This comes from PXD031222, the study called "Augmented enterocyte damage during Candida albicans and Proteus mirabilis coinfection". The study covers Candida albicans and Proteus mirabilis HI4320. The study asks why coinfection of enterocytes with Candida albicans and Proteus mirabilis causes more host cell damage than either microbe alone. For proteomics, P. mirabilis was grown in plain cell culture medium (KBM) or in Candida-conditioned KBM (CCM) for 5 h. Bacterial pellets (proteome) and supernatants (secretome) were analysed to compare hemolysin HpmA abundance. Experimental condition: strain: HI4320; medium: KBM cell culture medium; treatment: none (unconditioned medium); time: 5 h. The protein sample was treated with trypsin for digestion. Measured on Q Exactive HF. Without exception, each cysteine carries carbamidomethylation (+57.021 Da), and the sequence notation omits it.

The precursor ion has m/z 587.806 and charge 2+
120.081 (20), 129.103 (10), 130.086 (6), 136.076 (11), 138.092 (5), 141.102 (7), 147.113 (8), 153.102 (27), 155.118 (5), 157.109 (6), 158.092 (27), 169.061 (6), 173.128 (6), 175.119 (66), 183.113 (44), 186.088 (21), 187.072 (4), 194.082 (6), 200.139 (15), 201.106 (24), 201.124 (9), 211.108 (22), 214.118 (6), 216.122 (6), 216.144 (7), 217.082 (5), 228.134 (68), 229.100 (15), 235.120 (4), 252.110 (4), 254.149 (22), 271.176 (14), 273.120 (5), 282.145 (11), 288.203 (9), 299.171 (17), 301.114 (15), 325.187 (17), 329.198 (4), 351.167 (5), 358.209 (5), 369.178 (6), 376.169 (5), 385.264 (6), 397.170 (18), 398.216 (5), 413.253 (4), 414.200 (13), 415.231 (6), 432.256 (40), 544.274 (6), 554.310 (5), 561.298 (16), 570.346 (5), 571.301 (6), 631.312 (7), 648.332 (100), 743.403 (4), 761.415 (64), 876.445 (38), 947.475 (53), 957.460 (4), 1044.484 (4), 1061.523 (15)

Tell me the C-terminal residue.
That is arginine (R).

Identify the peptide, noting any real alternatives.
LNADISEGSLR
Match confidence: very high, 99%

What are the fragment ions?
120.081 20 ?
129.103 10 ?
130.086 6 ?
136.076 11 ?
138.092 5 ?
141.102 7 ?
147.113 8 ?
153.102 27 ?
155.118 5 ?
157.109 6 y1-H2O
158.092 27 y1-NH3
169.061 6 ?
173.128 6 int IS-CO
175.119 66 y1
183.113 44 int IS-H2O
186.088 21 int NA
187.072 4 int AD
194.082 6 ?
200.139 15 a2
201.106 24 ?
201.124 9 int IS
211.108 22 b2-NH3
214.118 6 ?
216.122 6 ?
216.144 7 ?
217.082 5 int SE
228.134 68 b2
229.100 15 ?
235.120 4 ?
252.110 4 ?
254.149 22 ?
271.176 14 a3
273.120 5 ?
282.145 11 b3-NH3
288.203 9 y2
299.171 17 b3
301.114 15 int NAD
325.187 17 ?
329.198 4 ?
351.167 5 ?
358.209 5 y3-NH3
369.178 6 ?
376.169 5 ?
385.264 6 ?
397.170 18 b4-NH3
398.216 5 ?
413.253 4 ?
414.200 13 b4
415.231 6 y4-NH3
432.256 40 y4
544.274 6 y5-NH3
554.310 5 ?
561.298 16 y5
570.346 5 ?
571.301 6 ?
631.312 7 ?
648.332 100 y6
743.403 4 y7-H2O
761.415 64 y7
876.445 38 y8
947.475 53 y9
957.460 4 ?
1044.484 4 ?
1061.523 15 y10